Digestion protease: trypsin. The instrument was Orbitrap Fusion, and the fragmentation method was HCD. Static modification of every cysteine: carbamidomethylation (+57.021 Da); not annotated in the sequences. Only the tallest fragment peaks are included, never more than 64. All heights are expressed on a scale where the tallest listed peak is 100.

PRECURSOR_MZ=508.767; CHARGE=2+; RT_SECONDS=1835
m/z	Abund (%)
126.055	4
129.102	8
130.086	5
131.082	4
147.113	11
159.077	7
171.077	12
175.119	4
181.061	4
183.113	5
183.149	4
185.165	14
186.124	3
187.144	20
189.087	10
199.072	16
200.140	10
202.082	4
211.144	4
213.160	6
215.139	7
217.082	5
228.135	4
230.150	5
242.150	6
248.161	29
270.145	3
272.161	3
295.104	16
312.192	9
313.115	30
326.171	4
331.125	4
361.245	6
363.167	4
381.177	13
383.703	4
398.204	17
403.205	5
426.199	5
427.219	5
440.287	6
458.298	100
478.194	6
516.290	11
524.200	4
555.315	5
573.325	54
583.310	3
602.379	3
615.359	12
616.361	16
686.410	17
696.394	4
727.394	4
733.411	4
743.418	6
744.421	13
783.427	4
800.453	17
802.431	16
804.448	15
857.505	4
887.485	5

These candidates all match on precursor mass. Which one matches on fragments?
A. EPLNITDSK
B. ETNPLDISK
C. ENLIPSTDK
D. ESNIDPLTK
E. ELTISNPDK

ESNIDPLTK, labeled D.

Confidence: 99%
Fragment assignments:
129.102,y1-H2O+
130.086,y1-NH3+
147.113,y1+
183.149,int PL-CO
187.144,int LT-CO
189.087,a2+
199.072,b2-H2O+
200.140,int NI-CO
202.082,int SN
211.144,int PL
215.139,int LT
217.082,b2+
228.135,int NI
230.150,y2-H2O+
248.161,y2+
312.192,int PLT
313.115,b3-H2O+
326.171,int IDP
331.125,b3+
361.245,y3+
426.199,b4-H2O+
427.219,int DPLT
440.287,y4-H2O+
458.298,y4+
555.315,y5-H2O+
573.325,y5+
686.410,y6+
783.427,y7-NH3+
800.453,y7+
887.485,y8+
Further peaks fit a co-eluting peptide: SALQVINNR, charge 2, m/z 507.79; its peaks: b2+ 159.077, y1+ 175.119, b3+ 272.161, y3+ 403.205, y4+ 516.290, y5+ 615.359, y6+ 743.418